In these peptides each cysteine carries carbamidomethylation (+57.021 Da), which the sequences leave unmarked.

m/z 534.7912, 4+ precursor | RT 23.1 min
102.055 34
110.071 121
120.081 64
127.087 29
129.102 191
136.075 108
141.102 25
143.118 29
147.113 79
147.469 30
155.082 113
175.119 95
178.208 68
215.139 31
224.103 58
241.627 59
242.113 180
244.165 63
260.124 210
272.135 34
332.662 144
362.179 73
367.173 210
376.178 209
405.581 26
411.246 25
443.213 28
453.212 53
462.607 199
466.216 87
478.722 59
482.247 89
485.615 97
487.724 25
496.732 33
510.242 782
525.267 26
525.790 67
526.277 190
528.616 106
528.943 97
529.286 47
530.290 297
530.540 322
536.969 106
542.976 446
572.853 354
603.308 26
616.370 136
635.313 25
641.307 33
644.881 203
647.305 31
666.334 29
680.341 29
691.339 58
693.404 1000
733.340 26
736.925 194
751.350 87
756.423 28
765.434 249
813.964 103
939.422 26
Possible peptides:
1) RDTHPGSPGSPGPALRPLPAR, 99%
Chemical formula: C92H150N32O27; Calculated mass: 2135.1348 Da; Backbone bonds with an ion: 10 of 20; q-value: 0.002
Marked peaks:
102.055 34 (unknown)
110.071 121 (immonium H)
120.081 64 (unknown)
127.087 29 (PG-CO internal)
129.102 191 (unknown)
136.075 108 (unknown)
141.102 25 (unknown)
143.118 29 (unknown)
147.113 79 (unknown)
147.469 30 (unknown)
155.082 113 (PG internal)
175.119 95 (y(1))
178.208 68 (unknown)
215.139 31 (unknown)
224.103 58 (PGS-H2O internal)
241.627 59 (unknown)
242.113 180 (PGS internal)
244.165 63 (unknown)
260.124 210 (unknown)
272.135 34 (b(2))
332.662 144 (b(6)++)
362.179 73 (unknown)
367.173 210 (b(7)-H2O++)
376.178 209 (b(7)++)
405.581 26 (unknown)
411.246 25 (y(12)+++)
443.213 28 (unknown)
453.212 53 (b(9)++)
462.607 199 (y(14)+++)
466.216 87 (unknown)
478.722 59 (unknown)
482.247 89 (a(4))
485.615 97 (unknown)
487.724 25 (b(10)-H2O++)
496.732 33 (b(10)++)
510.242 782 (b(4))
525.267 26 (unknown)
525.790 67 (unknown)
526.277 190 (unknown)
528.616 106 (b(16)+++)
528.943 97 (b(16)+++ isotope)
529.286 47 (b(16)+++ 2nd isotope)
530.290 297 (precursor-H2O++++)
530.540 322 (precursor-NH3++++)
536.969 106 (unknown)
542.976 446 (y(17)+++)
572.853 354 (y(11)++)
603.308 26 (unknown)
616.370 136 (y(12)++)
635.313 25 (unknown)
641.307 33 (unknown)
644.881 203 (y(13)++)
647.305 31 (unknown)
666.334 29 (unknown)
680.341 29 (unknown)
691.339 58 (unknown)
693.404 1000 (y(14)++)
733.340 26 (b(7)-H2O)
736.925 194 (y(15)++)
751.350 87 (b(7))
756.423 28 (y(16)-H2O++)
765.434 249 (y(16)++)
813.964 103 (y(17)++)
939.422 26 (unknown)

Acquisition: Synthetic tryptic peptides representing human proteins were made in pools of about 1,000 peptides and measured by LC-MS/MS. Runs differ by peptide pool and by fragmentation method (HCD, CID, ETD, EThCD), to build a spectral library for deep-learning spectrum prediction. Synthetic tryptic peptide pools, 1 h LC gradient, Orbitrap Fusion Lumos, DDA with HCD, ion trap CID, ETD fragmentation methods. The method of fragmentation was HCD. Source: synthetic peptides.